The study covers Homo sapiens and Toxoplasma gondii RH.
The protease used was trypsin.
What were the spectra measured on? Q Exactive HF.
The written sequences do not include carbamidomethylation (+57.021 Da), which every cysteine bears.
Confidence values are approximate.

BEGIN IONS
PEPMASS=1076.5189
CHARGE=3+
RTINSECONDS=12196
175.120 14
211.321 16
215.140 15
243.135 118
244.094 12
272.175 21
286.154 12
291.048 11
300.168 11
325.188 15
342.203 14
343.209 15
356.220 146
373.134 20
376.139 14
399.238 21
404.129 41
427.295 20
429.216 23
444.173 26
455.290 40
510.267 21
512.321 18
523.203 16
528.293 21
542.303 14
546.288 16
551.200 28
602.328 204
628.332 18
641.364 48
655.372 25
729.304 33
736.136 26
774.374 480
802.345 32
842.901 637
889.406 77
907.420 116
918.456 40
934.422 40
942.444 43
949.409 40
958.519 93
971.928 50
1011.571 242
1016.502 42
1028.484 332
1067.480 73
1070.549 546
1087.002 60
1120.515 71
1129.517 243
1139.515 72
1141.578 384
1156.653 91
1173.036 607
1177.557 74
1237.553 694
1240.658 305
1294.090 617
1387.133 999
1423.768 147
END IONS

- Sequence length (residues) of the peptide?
  30 residues.

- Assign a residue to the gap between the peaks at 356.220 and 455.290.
  Taking the difference yields 99.070, in agreement with valine (V), residue mass 99.068.

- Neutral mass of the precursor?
  The calculation (m/z − 1.00728) × 3 returns 3226.535 Da.

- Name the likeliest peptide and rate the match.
  LELVWIESSDLEEPPRESAASN[+0.9840]GDSATPAR
P(correct): 98%

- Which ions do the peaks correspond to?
  175.12 = y1 | 343.21 = y3 | 602.33 = y6 | 774.37 = y8 | 889.41 = y9 | 842.90 = y17(2+) | 907.42 = y18(2+) | 1028.48 = y20(2+) | 1129.52 = y22(2+) | 1173.04 = y23(2+) | 1237.55 = y24(2+) | 1294.09 = y25(2+) | 1387.13 = y26(2+) | 243.14 = b2 | 356.22 = b3 | 455.29 = b4 | 641.36 = b5 | 1120.52 = y22-H2O(2+) | 215.14 = a2 | 427.30 = a4 | 286.15 = internal VW | 342.20 = internal ELV | 399.24 = internal LVW | 429.22 = internal WIE | 512.32 = internal LVWI

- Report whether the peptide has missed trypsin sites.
  It contains 1, located after R16.

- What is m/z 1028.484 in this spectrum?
  The peak at m/z 1028.484 comes from y20(2+), that is, the last 20 residues (LEEPPRESAASNGDSATPAR), charge 2+.

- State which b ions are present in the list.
  b2, b3, b4 and b5.